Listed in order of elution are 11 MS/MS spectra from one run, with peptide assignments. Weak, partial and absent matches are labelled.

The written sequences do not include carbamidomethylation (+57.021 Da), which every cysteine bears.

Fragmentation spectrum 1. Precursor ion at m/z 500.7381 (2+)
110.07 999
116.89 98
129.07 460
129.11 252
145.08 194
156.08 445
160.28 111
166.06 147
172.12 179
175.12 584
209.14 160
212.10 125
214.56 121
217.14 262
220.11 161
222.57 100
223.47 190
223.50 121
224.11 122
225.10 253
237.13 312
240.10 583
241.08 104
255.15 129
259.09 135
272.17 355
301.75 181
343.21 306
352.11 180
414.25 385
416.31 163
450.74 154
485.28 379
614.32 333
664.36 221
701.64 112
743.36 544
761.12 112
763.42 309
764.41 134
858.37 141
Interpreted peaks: y1 = 175.12; y2 = 272.17; y3 = 343.21; y4 = 414.25; y5 = 485.28; y6 = 614.32; y7 = 743.36; y2-NH3 = 255.15; b2-H2O = 240.10; b2-NH3 = 241.08
Shortlist:
* EQEEAAAPR	99%
Calculated mass: 999.4621 Da | Protein: Exocyst complex component 8 (EXOC8, Q8IYI6)

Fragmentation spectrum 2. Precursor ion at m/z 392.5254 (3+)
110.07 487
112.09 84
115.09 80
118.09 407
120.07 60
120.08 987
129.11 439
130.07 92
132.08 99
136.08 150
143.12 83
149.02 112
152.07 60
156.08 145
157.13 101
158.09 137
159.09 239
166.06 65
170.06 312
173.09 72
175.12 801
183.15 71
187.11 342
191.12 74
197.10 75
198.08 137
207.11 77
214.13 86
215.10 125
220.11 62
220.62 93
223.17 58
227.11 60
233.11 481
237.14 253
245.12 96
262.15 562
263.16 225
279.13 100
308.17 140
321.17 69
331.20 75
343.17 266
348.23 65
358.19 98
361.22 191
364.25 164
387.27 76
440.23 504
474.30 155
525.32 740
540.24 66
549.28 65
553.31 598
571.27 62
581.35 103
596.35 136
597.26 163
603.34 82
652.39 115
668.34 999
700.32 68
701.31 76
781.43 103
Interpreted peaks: y1 = 175.12; y3 = 387.27; y5 = 581.35; y6 = 652.39; y7 = 781.43; y1-NH3 = 158.09; a2 = 207.11; H immonium = 110.07; R-NH3 immonium = 112.09; F immonium = 120.08
Shortlist:
* FSCEAGHVLR	65%
Probable co-eluting peptide: GREPIDV, 2+, precursor 393.21. Ions: y1 = 118.09; b2 = 214.13; y2 = 233.11; b3 = 343.17; b4 = 440.23; b5 = 553.31; b6 = 668.34

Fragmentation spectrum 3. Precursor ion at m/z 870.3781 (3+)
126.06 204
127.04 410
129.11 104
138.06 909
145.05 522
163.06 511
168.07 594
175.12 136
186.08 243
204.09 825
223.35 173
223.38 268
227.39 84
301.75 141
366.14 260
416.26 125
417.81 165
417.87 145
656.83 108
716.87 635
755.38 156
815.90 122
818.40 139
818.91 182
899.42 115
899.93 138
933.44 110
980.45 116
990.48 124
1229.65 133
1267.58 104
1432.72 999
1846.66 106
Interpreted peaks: none
Shortlist: unidentified

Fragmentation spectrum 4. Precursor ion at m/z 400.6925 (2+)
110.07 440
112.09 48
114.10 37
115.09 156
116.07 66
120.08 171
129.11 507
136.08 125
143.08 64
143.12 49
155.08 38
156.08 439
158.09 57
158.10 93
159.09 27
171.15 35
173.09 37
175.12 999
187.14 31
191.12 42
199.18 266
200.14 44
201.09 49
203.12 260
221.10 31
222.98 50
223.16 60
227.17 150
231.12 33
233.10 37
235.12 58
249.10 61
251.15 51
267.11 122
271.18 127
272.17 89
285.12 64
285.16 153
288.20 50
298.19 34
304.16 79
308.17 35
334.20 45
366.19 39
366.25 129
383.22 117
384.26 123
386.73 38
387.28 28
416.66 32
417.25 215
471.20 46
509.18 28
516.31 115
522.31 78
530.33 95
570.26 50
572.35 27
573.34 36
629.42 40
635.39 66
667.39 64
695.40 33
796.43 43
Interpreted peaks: none
Shortlist: no reliable match

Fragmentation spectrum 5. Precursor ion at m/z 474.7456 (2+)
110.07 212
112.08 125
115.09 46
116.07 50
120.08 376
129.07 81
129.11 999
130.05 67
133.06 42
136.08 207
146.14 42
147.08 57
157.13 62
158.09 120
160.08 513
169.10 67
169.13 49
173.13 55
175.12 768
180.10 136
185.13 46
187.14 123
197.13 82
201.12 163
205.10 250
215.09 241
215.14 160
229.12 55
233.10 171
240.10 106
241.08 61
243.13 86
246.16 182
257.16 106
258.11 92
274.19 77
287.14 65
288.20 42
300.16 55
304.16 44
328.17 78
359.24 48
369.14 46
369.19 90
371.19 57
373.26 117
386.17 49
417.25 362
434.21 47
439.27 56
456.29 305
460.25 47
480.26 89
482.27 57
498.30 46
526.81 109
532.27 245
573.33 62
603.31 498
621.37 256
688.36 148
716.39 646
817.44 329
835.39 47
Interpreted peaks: y1 = 175.12; y2 = 304.16; y3 = 417.25; y4 = 532.27; y5 = 603.31; y6 = 716.39; y7 = 817.44; b2 = 233.10; y1-NH3 = 158.09; y2-NH3 = 287.14; b2-H2O = 215.09; b3-H2O = 328.17; a2 = 205.10; LAD internal = 300.16
Shortlist:
* MTLADIER	99%
Calculated mass: 947.4746 Da | Protein: Electrogenic aspartate/glutamate antiporter SLC25A13, mitochondrial (SLC25A13, Q9UJS0)

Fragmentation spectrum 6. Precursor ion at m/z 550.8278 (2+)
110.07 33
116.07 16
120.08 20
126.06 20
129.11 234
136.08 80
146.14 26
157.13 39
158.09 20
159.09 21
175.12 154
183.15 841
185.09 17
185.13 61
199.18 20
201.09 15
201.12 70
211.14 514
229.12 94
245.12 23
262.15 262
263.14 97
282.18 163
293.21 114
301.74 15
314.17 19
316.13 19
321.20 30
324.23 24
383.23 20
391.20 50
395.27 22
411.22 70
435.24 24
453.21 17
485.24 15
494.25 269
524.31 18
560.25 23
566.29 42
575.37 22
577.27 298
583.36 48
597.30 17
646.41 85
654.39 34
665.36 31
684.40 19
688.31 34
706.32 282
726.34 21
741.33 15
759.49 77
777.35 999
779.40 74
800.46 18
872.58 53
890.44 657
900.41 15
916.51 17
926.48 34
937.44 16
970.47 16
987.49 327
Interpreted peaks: y1 = 175.12; y5 = 583.36; y6 = 654.39; b2 = 185.13; y1-NH3 = 158.09; a2 = 157.13; Y immonium = 136.08
Shortlist:
* LAYVAPTIPR	45%
Probable co-eluting peptide: IPLAEWESR, 2+, precursor 550.79. Ions: b2 = 211.14; y2 = 262.15; b3 = 324.23; y3 = 391.20; b4 = 395.27; b5 = 524.31; y4 = 577.27; y5 = 706.32; y6 = 777.35; y7 = 890.44; y8 = 987.49

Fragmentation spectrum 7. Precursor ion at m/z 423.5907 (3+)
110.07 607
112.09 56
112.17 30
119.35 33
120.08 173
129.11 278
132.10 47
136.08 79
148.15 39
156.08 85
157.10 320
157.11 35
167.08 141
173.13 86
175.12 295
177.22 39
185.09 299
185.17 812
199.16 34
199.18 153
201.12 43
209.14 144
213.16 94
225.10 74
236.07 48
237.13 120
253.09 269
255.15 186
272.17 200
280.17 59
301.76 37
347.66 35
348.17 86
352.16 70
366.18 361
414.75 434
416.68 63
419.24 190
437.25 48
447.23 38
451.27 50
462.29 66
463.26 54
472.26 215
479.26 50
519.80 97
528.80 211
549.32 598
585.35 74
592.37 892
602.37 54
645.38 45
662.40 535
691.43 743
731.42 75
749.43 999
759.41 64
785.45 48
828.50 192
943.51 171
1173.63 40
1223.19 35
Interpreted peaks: none
Shortlist: unassigned

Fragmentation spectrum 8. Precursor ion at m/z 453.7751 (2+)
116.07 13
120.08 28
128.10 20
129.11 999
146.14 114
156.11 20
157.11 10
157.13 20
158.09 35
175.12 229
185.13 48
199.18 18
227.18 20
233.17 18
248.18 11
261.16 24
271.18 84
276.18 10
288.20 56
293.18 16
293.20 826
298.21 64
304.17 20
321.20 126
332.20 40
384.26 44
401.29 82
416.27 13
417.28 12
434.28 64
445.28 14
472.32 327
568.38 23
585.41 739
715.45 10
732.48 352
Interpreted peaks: y1 = 175.12; y2 = 288.20; y3 = 401.29; b2 = 185.13; b3 = 332.20; y1-H2O = 157.11; y1-NH3 = 158.09; y2-NH3 = 271.18; y3-NH3 = 384.26; a2 = 157.13; F immonium = 120.08
Shortlist:
* ALFSSLLR	65%

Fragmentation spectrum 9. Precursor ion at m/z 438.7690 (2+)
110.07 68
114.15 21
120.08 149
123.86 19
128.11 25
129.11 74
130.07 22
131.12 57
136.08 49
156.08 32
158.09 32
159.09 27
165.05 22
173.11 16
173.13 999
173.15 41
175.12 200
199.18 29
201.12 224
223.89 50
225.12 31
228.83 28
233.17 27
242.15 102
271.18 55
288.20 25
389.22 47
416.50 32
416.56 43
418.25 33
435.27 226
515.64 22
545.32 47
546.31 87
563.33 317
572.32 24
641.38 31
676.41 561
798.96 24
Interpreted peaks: y1 = 175.12; y2 = 288.20; y3 = 435.27; y4 = 563.33; y5 = 676.41; b2 = 201.12; y1-NH3 = 158.09; y2-NH3 = 271.18; y3-NH3 = 418.25; y4-H2O = 545.32; y4-NH3 = 546.31; a2 = 173.13; LQ internal = 242.15; LQF internal = 389.22; F immonium = 120.08
Shortlist:
* SLLQFLR	90%
Calculated mass: 875.5229 Da | Protein: 5'-deoxynucleotidase HDDC2 (HDDC2, Q7Z4H3)

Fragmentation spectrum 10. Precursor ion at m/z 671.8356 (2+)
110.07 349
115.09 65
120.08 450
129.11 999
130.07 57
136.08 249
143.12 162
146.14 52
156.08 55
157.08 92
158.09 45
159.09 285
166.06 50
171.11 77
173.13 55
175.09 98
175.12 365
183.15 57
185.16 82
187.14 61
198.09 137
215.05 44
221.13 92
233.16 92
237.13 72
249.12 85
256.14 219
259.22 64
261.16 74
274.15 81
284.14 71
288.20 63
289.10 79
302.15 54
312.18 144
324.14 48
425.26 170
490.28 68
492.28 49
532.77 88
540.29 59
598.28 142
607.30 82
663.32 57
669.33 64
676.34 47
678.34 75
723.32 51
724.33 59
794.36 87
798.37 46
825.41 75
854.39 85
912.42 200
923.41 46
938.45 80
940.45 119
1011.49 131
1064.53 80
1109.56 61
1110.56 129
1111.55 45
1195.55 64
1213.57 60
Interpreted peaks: none
Shortlist: none found

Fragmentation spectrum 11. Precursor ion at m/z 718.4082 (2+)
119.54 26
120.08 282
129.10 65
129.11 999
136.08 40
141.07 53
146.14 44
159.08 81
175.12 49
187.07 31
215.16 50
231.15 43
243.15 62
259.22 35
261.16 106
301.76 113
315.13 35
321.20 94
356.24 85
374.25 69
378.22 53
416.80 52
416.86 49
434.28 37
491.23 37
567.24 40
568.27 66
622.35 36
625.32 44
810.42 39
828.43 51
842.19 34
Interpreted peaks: none
Shortlist: no peptide assigned

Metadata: Origin (species): Homo sapiens. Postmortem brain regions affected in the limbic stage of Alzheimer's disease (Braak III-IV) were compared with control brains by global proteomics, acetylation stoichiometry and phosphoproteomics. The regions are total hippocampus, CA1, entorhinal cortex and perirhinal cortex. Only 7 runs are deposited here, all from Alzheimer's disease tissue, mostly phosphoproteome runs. Sample conditions: material: brain tissue, entorhinal cortex; clinical group: Alzheimer's disease (Braak stage III-IV); extract: NAS-d3 chemical acetylation, unenriched peptides (global proteome and acetylome). Digest: trypsin. Instrument = Q Exactive HF; fragmentation = HCD.